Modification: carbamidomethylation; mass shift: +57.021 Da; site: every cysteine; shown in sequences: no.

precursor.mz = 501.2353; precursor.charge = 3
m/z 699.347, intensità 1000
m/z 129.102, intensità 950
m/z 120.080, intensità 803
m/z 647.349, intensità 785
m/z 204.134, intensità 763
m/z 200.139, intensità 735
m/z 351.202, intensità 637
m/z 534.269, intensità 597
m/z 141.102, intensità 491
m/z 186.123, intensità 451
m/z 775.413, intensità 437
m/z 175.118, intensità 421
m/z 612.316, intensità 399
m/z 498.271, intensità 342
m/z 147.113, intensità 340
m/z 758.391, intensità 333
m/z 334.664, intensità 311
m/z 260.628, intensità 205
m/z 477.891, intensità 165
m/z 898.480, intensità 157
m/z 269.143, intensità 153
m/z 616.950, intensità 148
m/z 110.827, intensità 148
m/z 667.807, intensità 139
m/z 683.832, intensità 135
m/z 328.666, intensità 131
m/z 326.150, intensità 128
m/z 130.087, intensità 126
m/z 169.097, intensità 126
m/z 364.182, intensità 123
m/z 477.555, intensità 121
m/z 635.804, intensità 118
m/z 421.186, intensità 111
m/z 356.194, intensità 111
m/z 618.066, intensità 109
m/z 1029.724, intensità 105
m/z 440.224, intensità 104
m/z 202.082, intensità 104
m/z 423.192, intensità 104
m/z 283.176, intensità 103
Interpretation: APGKGNMM(+15.99)SNFFGK
Probability correct: 65%
Could also be: APGKGNM(+15.99)MSNFFGK (prob. 30%)
Positional isomers that this scan does not fully resolve.
Protein: DNA polymerase delta subunit 3 (POLD3, Q15054) | Measured neutral mass: 1500.684 Da
Labelled peaks (first sequence): [(120.080, "imm(F)"), (129.102, "y1-H2O"), (130.087, "y1-NH3"), (141.102, "a2"), (147.113, "y1"), (169.097, "b2"), (186.123, "y2-H2O"), (202.082, "int SN"), (204.134, "y2"), (283.176, "int PGK"), (328.666, "b7²⁺"), (351.202, "y3"), (477.555, "y13³⁺"), (477.891, "y13³⁺ 13C"), (498.271, "y4"), (612.316, "y5"), (699.347, "y6")]
Likely interfering peptide: NLQLLMDR, charge 2, m/z 501.77; its peaks: y1 175.118, b3 356.194, y3 421.186, y4 534.269, y6 775.413

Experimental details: This sample is of Homo sapiens origin. The enzyme used for digestion was trypsin. Fragmentation used: HCD.